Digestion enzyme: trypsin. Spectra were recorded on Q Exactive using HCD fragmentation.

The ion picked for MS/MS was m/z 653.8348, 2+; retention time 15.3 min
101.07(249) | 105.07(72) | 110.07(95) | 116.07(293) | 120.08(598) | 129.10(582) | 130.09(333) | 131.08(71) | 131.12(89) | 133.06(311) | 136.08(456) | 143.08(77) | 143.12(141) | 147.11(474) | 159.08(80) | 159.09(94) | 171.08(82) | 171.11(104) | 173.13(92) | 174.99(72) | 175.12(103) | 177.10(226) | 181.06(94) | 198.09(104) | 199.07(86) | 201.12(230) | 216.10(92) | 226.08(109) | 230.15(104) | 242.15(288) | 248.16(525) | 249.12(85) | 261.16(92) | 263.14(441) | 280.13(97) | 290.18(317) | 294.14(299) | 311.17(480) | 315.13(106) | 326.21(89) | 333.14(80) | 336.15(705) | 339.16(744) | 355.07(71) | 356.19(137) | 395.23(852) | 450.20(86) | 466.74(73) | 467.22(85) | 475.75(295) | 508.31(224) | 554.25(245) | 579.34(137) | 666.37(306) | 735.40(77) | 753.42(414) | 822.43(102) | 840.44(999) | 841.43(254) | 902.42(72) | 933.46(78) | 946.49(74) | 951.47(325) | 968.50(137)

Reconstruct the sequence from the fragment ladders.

Neutral mass 1305.655 Da (precursor m/z 653.8348, 2+).

y ions: C-terminus first, starting mass water plus a proton (19.018):
y1 147.11: +128.09 = K
y2 248.16: +101.05 = T
y3 395.23: +147.07 = F
y4 508.31: +113.08 = L/I
y5 579.34: +71.03 = A
y6 666.37: +87.03 = S
y7 753.42: +87.05 = S
y8 840.44: +87.02 = S
y9 968.50: +128.06 = Q
Delta mass, final y ion to intact peptide (MH+): 338.16 = a gap that this step does not resolve

b series, N-terminal residue first, counted from a proton (1.007):
b? 226.08: +225.07 = a gap that this step does not resolve
b? 339.16: +113.08 = L/I
b? 467.22: +128.06 = Q
b? 554.25: +87.03 = S

Result: <225.07>LQSSSALFTK, incomplete where a mass is shown. Any L could be I.

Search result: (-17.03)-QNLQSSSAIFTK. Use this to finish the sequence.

Gap 225.07 -> (-17.03)-QN (225.075)
The peptide's calculated mass is 1305.656 Da.

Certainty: 0.99
Annotated peaks: 101.07 is immonium Q, 120.08 is immonium F, 129.10 is y1-H2O, 130.09 is y1-NH3, 147.11 is y1, 159.08 is int. SA, 198.09 is a2, 216.10 is int. QS, 226.08 is b2, 230.15 is y2-H2O, 242.15 is int. LQ, 248.16 is y2, 249.12 is int. FT, 261.16 is int. IF, 311.17 is a3, 333.14 is int. SSSA, 339.16 is b3, 356.19 is int. NLQ, 395.23 is y3, 450.20 is b4-NH3, 467.22 is b4, 475.75 is y9-H2O++, 508.31 is y4, 554.25 is b5, 579.34 is y5, 666.37 is y6, 735.40 is y7-H2O, 753.42 is y7, 822.43 is y8-H2O, 840.44 is y8, 951.47 is y9-NH3, 968.50 is y9